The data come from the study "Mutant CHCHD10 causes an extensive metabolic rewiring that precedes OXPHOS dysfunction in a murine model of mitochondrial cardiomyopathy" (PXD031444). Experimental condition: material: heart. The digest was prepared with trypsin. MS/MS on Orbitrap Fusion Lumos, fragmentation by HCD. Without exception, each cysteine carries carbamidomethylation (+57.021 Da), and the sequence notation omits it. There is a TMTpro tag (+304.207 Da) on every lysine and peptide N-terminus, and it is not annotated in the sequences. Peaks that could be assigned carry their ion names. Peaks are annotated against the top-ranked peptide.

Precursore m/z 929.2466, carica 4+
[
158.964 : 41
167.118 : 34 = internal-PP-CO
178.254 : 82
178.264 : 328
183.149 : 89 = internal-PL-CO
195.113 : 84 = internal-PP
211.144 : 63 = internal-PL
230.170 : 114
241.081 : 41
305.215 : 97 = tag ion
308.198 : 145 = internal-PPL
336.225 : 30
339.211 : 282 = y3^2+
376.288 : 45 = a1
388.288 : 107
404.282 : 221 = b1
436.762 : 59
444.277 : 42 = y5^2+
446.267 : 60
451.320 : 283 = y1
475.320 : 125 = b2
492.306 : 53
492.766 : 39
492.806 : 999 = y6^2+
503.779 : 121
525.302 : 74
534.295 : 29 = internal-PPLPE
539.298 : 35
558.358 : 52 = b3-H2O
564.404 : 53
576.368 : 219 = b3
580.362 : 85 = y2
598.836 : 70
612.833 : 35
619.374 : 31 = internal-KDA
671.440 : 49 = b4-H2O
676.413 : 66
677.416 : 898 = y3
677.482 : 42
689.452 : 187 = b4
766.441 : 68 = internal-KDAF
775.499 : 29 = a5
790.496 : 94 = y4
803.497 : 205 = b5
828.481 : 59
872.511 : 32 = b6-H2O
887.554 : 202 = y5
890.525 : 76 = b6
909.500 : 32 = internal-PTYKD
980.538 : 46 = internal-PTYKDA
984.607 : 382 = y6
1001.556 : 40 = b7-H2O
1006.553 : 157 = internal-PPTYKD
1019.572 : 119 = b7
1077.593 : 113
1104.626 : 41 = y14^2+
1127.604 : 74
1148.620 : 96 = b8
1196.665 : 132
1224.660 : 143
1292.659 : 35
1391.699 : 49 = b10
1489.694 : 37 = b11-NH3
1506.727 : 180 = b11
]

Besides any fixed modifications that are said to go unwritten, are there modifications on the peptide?
Nope.

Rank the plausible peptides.
VATLNSEEENDPPTYKDAFPPLPEK
Confidence in the match: 99%
Runners-up: nothing close

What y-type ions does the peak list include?
y1, y2, y3, y4, y5, y6 and y14.